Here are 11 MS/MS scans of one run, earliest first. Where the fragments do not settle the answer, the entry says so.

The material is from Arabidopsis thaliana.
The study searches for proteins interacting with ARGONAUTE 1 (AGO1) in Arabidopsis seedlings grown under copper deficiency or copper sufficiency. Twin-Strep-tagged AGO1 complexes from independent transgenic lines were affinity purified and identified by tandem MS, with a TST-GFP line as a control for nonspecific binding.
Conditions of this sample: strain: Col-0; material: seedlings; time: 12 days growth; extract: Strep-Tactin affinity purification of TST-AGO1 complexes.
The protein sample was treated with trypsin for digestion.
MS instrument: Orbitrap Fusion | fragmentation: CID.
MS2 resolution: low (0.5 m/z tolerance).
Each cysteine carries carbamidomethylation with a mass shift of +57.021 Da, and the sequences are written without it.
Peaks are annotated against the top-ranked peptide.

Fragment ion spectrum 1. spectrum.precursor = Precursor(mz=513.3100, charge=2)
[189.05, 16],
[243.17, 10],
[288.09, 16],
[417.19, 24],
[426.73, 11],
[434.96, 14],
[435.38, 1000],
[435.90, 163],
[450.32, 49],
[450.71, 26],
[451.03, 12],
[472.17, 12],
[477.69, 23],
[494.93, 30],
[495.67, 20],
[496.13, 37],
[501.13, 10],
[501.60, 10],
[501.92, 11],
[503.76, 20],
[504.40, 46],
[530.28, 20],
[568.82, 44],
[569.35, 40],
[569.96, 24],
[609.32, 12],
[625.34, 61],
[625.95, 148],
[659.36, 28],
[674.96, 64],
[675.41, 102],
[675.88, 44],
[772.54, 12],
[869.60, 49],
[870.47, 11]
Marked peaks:
435.38	y8++
869.60	y8
504.40	p-H2O++
496.13	b5
659.36	y6
417.19	y4
530.28	y5
609.32	b6
870.47	y8 isotope
Suggested sequence: GVPIEIGKGR, firm, 99%

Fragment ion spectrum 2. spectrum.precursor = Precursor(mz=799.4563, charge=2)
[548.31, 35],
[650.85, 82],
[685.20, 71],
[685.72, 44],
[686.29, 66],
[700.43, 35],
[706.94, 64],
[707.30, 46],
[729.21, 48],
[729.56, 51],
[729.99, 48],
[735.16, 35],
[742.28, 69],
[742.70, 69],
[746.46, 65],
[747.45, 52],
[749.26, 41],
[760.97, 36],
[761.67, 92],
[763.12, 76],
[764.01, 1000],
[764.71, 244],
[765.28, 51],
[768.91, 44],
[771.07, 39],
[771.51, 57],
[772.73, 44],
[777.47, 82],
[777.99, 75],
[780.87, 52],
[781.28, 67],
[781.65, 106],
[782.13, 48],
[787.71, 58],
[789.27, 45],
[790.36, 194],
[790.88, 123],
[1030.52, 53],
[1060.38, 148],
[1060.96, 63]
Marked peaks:
790.36	p-H2O++
650.85	y13++
742.28	b9
1030.52	y9
Suggested sequence: TPVGGGVSSLNVNLRK, good, 90%

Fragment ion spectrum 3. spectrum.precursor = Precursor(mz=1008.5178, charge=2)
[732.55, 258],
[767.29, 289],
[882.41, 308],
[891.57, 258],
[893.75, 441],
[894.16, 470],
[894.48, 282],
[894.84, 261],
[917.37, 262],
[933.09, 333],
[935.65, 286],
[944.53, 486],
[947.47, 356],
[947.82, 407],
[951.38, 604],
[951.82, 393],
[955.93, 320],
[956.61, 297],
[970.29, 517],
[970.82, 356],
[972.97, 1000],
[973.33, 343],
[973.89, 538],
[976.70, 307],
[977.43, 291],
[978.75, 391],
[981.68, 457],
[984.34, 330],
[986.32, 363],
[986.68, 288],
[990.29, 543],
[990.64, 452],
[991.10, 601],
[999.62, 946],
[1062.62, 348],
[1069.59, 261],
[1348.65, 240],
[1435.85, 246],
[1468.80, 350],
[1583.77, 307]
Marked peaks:
999.62	p-H2O++
947.82	y9
1468.80	b14
1062.62	y10
1583.77	b15
767.29	y15++
935.65	b18++
1069.59	b10
732.55	y7
891.57	y17++
Suggested sequence: SFFTVSGEVDSKAIDKSAK, good, 90%

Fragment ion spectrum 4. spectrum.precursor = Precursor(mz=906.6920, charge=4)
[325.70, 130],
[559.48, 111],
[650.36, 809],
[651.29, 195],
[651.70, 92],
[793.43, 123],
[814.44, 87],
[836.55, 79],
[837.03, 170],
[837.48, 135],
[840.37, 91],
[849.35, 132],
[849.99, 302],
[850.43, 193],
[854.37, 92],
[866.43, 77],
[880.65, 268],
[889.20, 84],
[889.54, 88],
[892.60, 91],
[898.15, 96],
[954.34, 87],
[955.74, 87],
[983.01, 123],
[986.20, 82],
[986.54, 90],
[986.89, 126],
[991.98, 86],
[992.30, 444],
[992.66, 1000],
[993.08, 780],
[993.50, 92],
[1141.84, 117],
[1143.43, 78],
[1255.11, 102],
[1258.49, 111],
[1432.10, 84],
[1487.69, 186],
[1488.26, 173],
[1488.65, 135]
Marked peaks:
650.36	y6
992.30	b27+++
651.29	y6 isotope
1487.69	b27++
837.03	b22+++
325.70	y6++
840.37	y16++
986.20	y18++
Suggested sequence: RGPQTVHDASNQSFQQYGNQYTPAGQLPPPPSR, tentative, 60%

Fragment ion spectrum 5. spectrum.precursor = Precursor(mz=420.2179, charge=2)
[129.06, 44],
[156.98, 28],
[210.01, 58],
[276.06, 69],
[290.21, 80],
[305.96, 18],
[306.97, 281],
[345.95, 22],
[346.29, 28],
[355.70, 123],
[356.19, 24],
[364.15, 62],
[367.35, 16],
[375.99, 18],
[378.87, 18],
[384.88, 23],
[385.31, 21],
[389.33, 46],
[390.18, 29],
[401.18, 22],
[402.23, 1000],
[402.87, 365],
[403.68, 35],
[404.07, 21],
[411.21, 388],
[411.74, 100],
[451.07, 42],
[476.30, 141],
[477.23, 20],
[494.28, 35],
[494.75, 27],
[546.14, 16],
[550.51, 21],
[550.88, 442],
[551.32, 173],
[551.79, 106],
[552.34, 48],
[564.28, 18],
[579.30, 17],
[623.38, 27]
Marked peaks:
411.21	p-H2O++
476.30	y4
355.70	y6++
276.06	y2
364.15	b3
389.33	y3
451.07	b4
346.29	b3-H2O
623.38	y5
477.23	y4 isotope
564.28	b5
Suggested sequence: [Acetyl]-SSFSITR, firm, 99%

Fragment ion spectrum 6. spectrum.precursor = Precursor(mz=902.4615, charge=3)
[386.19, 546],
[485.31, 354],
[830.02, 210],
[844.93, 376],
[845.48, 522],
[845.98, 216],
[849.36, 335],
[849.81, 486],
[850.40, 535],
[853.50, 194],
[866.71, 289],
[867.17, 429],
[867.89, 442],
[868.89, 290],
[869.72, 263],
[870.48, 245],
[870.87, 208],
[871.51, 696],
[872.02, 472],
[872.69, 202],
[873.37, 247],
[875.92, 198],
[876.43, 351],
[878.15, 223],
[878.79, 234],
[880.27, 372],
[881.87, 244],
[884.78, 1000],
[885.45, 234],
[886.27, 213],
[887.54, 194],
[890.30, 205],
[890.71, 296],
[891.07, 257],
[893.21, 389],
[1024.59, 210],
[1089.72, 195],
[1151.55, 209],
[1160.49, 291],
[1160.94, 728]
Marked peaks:
1160.94	b22++
386.19	y3
485.31	y4
885.45	b17-H2O++
1151.55	b22-H2O++
1089.72	y10
Suggested sequence: ELSSTTPNRSPLIGYGNNYGVVPNR, tentative, 60%

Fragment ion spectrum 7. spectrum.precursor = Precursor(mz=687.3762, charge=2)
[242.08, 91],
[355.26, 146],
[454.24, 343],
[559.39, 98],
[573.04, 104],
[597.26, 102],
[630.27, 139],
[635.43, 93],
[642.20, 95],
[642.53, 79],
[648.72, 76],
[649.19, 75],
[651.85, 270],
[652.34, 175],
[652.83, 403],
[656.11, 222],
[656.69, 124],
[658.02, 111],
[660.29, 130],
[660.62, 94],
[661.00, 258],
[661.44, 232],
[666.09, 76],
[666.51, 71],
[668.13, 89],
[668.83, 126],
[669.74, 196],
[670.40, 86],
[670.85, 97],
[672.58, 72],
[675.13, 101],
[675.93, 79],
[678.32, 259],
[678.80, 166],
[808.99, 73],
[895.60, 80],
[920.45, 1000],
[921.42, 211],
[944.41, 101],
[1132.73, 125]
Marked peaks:
920.45	y8
454.24	b4
678.32	p-H2O++
921.42	y8 isotope
652.34	b6
355.26	b3
1132.73	y10
559.39	y5
635.43	b6-NH3
242.08	b2
895.60	b8-NH3
Suggested sequence: LQLVPTYPEGTR, good, 90%

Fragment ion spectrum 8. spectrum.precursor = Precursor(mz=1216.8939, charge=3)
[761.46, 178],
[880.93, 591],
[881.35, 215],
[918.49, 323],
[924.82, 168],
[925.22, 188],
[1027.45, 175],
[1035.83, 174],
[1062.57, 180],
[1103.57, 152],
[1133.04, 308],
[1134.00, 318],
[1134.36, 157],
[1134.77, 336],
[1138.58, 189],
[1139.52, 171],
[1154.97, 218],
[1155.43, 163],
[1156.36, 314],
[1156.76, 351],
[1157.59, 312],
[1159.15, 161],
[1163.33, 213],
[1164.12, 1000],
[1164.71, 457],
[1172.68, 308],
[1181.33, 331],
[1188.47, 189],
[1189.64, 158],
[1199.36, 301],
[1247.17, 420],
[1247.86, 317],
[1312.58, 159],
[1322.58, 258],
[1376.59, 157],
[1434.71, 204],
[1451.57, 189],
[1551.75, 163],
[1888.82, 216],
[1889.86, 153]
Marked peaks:
1164.12	b24++
880.93	y17++
1247.17	y25++
1156.76	b12
1134.77	y11
918.49	y9
1157.59	b12 isotope
1322.58	y13
1154.97	y23++ or b24-H2O++
1888.82	b20
1434.71	y14-NH3
1138.58	b12-H2O
1451.57	y14
1027.45	b11
924.82	y18++
1312.58	a14
1376.59	y27++
1889.86	b20 isotope
Suggested sequence: AAQLGAGTLDEEPSTSDASSPIVESTTDGTANEGDVR, good, 90%

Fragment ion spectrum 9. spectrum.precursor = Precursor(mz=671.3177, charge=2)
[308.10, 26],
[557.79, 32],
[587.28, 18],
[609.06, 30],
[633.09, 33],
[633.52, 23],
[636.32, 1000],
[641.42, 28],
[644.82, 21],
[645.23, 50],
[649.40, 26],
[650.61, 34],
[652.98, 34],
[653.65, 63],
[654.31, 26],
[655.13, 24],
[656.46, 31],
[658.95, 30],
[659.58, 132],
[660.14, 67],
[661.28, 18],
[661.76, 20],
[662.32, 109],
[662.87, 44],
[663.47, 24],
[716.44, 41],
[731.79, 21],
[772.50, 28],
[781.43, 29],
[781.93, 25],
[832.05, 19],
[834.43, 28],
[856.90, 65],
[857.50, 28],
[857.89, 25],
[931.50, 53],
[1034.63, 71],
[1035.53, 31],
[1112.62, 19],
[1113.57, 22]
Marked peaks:
662.32	p-H2O++
1034.63	y9
716.44	y6
1035.53	y9 isotope
308.10	b2
Suggested sequence: FCNGFEEVLAR, good, 90%

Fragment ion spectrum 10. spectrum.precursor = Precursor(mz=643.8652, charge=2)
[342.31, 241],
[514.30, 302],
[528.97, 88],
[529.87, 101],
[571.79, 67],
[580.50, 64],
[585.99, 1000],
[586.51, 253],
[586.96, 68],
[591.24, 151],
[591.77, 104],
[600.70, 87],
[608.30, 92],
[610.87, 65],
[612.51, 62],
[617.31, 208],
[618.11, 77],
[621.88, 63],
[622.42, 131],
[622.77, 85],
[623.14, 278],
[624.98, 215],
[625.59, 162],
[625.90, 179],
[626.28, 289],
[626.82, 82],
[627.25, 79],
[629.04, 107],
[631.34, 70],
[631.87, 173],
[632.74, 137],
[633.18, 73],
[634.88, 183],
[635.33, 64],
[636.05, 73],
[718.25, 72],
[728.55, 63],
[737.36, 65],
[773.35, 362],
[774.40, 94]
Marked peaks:
773.35	y7
514.30	b5
634.88	p-H2O++
774.40	y7 isotope
Suggested sequence: LISSLPSQLLES, tentative, 60%

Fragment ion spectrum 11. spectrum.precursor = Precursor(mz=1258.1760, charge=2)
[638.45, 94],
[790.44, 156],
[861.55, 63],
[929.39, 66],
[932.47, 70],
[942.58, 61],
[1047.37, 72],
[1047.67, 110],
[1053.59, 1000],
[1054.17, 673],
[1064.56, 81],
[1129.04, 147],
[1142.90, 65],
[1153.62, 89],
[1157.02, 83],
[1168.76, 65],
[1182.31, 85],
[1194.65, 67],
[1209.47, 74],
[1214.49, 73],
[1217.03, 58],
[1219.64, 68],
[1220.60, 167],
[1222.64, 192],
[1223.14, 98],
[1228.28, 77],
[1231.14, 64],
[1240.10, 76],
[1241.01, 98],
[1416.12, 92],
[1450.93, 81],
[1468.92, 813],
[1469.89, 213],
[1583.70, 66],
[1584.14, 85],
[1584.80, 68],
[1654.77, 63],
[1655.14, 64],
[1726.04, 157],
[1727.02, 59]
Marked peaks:
1053.59	y20++
1468.92	y13
1469.89	y13 isotope
1726.04	y16
790.44	b7
1129.04	b21++
1047.67	b10
1584.14	y14
1450.93	y13-H2O
932.47	b9
1655.14	y15
861.55	b8
942.58	y8
1727.02	y16 isotope
Suggested sequence: FFDPLGLAADPEKTAQLQLAEIK, good, 90%